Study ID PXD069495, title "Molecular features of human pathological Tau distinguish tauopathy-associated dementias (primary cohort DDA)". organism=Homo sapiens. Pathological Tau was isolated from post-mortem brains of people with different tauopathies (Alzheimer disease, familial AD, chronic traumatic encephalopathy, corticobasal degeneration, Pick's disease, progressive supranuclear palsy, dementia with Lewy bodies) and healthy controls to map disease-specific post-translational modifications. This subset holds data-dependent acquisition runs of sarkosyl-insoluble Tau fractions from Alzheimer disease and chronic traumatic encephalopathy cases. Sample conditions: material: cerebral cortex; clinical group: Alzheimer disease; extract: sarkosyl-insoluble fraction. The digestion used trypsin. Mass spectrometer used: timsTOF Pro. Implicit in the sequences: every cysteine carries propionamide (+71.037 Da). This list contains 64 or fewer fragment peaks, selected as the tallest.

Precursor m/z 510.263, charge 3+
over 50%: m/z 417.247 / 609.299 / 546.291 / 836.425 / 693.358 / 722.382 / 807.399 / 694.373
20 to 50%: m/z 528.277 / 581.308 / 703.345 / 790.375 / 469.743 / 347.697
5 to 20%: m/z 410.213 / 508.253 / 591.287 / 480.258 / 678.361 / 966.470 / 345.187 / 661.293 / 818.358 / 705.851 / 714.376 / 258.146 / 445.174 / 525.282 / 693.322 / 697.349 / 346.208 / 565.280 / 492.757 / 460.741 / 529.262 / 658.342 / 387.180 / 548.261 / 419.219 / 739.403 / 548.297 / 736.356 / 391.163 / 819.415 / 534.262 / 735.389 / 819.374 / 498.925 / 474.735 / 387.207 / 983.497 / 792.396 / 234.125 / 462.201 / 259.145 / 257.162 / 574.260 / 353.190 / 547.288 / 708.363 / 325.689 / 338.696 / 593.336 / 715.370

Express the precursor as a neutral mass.
1527.767 Da [(m/z − 1.00728) × 3].

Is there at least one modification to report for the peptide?
No, none.

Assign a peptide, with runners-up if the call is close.
TSRYTLNFEAAQK (confidence 99%)

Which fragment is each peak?
* 346.21 = y3
* 417.25 = y4
* 546.29 = y5
* 693.36 = y6
* 807.40 = y7
* 460.74 = y8++
* 714.38 = y12++
* 345.19 = b3
* 508.25 = b4
* 609.30 = b5
* 722.38 = b6
* 836.43 = b7
* 983.50 = b8
* 257.16 = y2-H2O
* 258.15 = y2-NH3
* 528.28 = y5-H2O
* 529.26 = y5-NH3
* 790.38 = y7-NH3
* 705.85 = y12-NH3++
* 591.29 = b5-H2O
* 966.47 = b8-NH3
* 548.26 = b9-NH3++
* 480.26 = a4
* 581.31 = a5
* 391.16 = int(NFE)
* 462.20 = int(NFEA)

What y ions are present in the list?
y3, y4, y5, y6, y7, y8 and y12.

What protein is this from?
Versican core protein (VCAN, P13611), residues 158 to 170.

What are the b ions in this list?
b3, b4, b5, b6, b7 and b8.

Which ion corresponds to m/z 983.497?
Ion b8 is the peak at m/z 983.497: the first 8 residues (TSRYTLNF), charge 1+.